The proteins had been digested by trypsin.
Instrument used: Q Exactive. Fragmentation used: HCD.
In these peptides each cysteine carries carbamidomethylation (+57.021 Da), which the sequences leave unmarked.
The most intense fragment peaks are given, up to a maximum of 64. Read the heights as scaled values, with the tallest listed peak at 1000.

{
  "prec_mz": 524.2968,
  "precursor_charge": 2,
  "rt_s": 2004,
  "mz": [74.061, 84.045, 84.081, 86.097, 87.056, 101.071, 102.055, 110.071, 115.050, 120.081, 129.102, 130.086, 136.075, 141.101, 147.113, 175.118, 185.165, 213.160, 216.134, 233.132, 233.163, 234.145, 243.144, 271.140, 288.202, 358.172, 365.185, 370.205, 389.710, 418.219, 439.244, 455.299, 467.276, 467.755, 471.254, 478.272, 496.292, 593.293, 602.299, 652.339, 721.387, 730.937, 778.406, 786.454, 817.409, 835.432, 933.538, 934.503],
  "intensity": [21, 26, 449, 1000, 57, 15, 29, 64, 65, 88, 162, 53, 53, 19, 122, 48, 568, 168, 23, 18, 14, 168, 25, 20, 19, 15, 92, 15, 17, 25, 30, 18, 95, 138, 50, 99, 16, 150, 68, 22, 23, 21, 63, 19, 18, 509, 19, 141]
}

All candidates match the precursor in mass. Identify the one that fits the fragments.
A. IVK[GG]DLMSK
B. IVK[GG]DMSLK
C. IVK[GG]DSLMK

Result: A, IVK[GG]DLMSK. b and y ions with a match: 11 for A, 9 for B and 9 for C.

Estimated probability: 0.99
Identified fragments: 147.113: y1, 234.145: y2, 365.185: y3, 478.272: y4, 593.293: y5, 835.432: y6, 418.219: y6^2, 934.503: y7, 467.755: y7^2, 213.160: b2, 455.299: b3, 129.102: y1-H2O, 130.086: y1-NH3, 216.134: y2-H2O, 185.165: a2, 358.172: internal K[GG]D, 471.254: internal K[GG]DL, 602.299: internal K[GG]DLM, 84.081: imm(K-NH3), 86.097: imm(L/I)